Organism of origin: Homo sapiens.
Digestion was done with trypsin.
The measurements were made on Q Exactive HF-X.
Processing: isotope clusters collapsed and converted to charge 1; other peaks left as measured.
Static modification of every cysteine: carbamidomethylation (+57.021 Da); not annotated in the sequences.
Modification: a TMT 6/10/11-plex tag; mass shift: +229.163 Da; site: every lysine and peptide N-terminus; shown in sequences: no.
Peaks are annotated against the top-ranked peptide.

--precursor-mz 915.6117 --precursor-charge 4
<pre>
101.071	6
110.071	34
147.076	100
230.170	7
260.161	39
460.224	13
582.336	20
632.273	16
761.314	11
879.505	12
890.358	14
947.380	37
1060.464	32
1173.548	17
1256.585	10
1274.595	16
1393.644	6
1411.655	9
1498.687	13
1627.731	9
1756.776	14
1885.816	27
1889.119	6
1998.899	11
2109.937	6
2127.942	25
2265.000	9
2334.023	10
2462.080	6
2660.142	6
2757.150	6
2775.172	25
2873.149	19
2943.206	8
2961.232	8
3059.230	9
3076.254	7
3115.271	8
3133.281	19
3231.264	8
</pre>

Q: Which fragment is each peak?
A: y_1 at 147.08; y_2 at 260.16; b_2 at 460.22; b_4 at 632.27; b_5 at 761.31; b_6 at 890.36; b_7 at 947.38; b_8 at 1060.46; b_9 at 1173.55; b_10 at 1274.60; b_11 at 1411.66; b_12 at 1498.69; b_13 at 1627.73; b_14 at 1756.78; b_15 at 1885.82; b_16 at 1998.90; b_17 at 2127.94; b_18 at 2265.00; b_10-H2O at 1256.59; b_11-H2O at 1393.64; b_17-H2O at 2109.94; b_19-H3PO4 at 2334.02; b_20-H3PO4 at 2462.08; b_23-H3PO4 at 2873.15; b_25-H3PO4 at 3059.23; b_27-H3PO4 at 3231.26; imm(Q) at 101.07; imm(H) at 110.07; intact tag at 230.17

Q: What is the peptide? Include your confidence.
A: DDGDEEGLLTHSEEELEHS[Phospho]QDT[Phospho]DADDGALQ
How sure: near certain

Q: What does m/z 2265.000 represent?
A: The peak at m/z 2265.000 is assigned to b_18, which represents the first 18 residues (DDGDEEGLLTHSEEELEH), charge 1+.

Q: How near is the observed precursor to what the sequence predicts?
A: The expected m/z is 915.6122, making the error -0.5 ppm.